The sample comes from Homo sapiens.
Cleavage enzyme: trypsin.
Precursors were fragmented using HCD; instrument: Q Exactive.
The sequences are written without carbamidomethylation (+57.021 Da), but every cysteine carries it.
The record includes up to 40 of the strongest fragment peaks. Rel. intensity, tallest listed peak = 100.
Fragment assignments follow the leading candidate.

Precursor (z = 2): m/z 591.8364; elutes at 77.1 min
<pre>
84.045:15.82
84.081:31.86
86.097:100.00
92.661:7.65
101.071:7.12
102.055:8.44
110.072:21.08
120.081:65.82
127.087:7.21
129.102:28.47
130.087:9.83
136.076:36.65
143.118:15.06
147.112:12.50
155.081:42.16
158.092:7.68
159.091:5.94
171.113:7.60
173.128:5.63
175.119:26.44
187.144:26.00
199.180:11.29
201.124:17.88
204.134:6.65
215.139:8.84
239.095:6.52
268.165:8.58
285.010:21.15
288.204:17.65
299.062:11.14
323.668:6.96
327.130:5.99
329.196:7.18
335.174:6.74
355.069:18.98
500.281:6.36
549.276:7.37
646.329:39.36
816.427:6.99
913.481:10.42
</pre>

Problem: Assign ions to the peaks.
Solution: y1 (175.119), y3 (329.196), y5 (549.276), y6 (646.329), y6(2+) (323.668), y8 (816.427), y9 (913.481), b2 (171.113), y1-17 (158.092), a2 (143.118), PGL internal (268.165), imm. L/I (86.097), imm. Y (136.076)

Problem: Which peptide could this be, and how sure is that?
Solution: LGVPGLPGYPGR
Probability correct: 99%
Competing matches: none close

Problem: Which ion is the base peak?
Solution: At m/z 86.097: imm. L/I, corresponding to the immonium ion of leucine or isoleucine.

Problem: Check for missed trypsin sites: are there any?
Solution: It has none.

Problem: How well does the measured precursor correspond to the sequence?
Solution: Error +2.2 ppm vs. calculated m/z 591.8351.

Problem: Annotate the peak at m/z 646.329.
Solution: For m/z 646.329, the assignment is y6: the last 6 residues (PGYPGR), charge 1+.